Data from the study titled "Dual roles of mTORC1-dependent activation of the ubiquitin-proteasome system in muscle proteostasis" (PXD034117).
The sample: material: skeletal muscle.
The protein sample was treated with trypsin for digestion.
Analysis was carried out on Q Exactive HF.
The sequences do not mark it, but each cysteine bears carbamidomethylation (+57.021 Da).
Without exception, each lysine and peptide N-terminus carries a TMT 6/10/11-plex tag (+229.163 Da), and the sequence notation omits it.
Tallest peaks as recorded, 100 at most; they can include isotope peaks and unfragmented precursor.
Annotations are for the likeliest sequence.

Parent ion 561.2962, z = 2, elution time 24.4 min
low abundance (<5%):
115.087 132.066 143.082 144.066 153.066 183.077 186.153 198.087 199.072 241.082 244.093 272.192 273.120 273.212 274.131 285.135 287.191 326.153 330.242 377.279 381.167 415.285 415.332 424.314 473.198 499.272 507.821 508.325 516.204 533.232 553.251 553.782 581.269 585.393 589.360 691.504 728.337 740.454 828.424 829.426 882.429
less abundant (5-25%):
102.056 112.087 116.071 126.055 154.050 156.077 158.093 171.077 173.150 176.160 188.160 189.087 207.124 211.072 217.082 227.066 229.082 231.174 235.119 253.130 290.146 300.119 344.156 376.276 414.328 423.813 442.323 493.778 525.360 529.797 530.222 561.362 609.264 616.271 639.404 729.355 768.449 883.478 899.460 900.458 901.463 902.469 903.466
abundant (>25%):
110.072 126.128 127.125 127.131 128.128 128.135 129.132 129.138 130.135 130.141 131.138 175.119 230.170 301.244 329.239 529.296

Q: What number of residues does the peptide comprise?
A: It has 7 residues.

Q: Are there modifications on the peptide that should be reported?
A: Yes, the peptide bears oxidation on M3.

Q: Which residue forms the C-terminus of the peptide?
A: Arginine (R).

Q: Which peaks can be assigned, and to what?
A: 102.056 = Imm-E; 112.087 = Imm-R-NH3; 126.128 = tag reporter; 127.125 = tag reporter; 127.131 = tag reporter; 128.128 = tag reporter; 128.135 = tag reporter; 129.132 = tag reporter; 129.138 = tag reporter; 130.135 = tag reporter; 130.141 = tag reporter; 131.138 = tag reporter; 158.093 = y1-NH3; 175.119 = y1; 230.170 = cleaved tag; 231.174 = cleaved tag iso1; 273.120 = y2-NH3; 290.146 = y2; 301.244 = a1; 329.239 = b1; 330.242 = b1 iso1; 414.328 = a2; 415.332 = a2 iso1; 442.323 = b2; 516.204 = y4-NH3; 525.360 = b3-CH4SO; 529.296 = parent-CH4SO 2+; 529.797 = parent-CH4SO 2+ iso1; 533.232 = y4; 589.360 = b3; 616.271 = y5-CH4SO; 639.404 = b4-CH4SO; 729.355 = y6-CH4SO; 768.449 = b5-CH4SO; 883.478 = b6-CH4SO

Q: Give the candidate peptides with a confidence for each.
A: VIM[+15.9949]NEDR
How sure: firm

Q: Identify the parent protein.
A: Coagulation factor XIII A chain (F13a1, Q8BH61), residues 135 to 141.

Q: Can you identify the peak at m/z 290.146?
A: What appears at m/z 290.146 is y2, namely the last 2 residues (DR), charge 1+.